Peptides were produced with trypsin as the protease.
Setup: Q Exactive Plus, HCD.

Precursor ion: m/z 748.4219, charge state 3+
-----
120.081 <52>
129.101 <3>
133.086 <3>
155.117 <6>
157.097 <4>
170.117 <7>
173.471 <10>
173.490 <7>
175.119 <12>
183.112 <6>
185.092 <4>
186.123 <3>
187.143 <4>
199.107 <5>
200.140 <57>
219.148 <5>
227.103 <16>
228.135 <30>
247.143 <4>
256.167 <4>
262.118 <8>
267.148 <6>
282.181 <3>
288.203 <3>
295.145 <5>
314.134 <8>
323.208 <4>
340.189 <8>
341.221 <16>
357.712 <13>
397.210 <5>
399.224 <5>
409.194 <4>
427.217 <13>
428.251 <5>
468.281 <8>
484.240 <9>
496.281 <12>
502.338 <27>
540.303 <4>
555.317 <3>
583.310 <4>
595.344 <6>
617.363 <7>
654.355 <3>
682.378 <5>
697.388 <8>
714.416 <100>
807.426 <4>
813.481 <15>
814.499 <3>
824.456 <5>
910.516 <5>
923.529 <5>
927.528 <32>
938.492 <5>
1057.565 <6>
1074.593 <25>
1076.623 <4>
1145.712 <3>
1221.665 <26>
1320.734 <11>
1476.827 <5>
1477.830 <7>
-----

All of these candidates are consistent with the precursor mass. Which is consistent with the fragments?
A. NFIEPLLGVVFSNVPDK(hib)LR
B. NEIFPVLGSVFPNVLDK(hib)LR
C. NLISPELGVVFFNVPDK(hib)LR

It is C, NLISPELGVVFFNVPDK(hib)LR. Number of matched b and y ions: 9 for A, 4 for B and 17 for C.

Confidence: 90%
Peaks accounted for: immonium F at 120.08, int. GV-CO at 129.10, int. GV at 157.10, y1 at 175.12, int. SP at 185.09, int. PE-CO at 199.11, a2 at 200.14, int. VF-CO at 219.15, int. PE at 227.10, b2 at 228.14, int. VF at 247.14, int. GVV at 256.17, int. FN at 262.12, int. FF-CO at 267.15, y2 at 288.20, int. FF at 295.15, int. SPE at 314.13, b3-H2O at 323.21, int. PEL at 340.19, b3 at 341.22, y5 2+ at 357.71, int. PELG at 397.21, int. ELGV at 399.22, int. PDK(hib) at 427.22, b4 at 428.25, int. PELGV at 496.28, y3 at 502.34, int. PDK(hib)L at 540.30, int. PELGVV at 595.34, y4 at 617.36, y5-NH3 at 697.39, y5 at 714.42, b8-NH3 at 807.43, y6 at 813.48, b8 at 824.46, b9 at 923.53, y7 at 927.53, y8-NH3 at 1057.57, y8 at 1074.59, y9 at 1221.67, y10 at 1320.73, y12 at 1476.83, y12 iso1 at 1477.83